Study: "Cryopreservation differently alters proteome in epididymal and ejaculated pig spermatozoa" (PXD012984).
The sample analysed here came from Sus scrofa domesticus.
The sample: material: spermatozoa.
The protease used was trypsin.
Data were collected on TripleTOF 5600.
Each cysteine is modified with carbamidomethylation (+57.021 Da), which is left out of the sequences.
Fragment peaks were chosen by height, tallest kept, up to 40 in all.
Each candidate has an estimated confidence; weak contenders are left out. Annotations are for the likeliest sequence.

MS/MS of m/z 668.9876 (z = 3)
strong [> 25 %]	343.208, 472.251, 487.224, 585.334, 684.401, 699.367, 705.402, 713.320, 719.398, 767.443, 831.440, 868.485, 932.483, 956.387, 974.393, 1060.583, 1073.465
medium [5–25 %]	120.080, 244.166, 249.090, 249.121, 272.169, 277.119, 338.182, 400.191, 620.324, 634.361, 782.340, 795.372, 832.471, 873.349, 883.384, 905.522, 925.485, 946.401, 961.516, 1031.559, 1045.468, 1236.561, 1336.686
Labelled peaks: {"272.169": "y2 +PR", "343.208": "y3 +A", "472.251": "y4 +E", "585.334": "y5 +L", "684.401": "y6 +V", "831.440": "y7 +M(+15.99)", "932.483": "y8 +T", "1031.559": "y9 +V", "400.191": "b4", "487.224": "b5 +S", "713.320": "b7 +PE", "873.349": "b8 +C", "974.393": "b9 +T", "1073.465": "b10 +V", "767.443": "y7-64", "868.485": "y8-64", "956.387": "b9-18", "946.401": "a9", "1045.468": "a10", "249.090": "int(TM(+15.99))"}
Proposed peptides:
1) RAGDSPECTVTM(+15.99)VLEAPR [99%]
Elemental formula: C81H137N25O30S2
Monoisotopic mass: 2003.9405 Da
Explained intensity: 64%
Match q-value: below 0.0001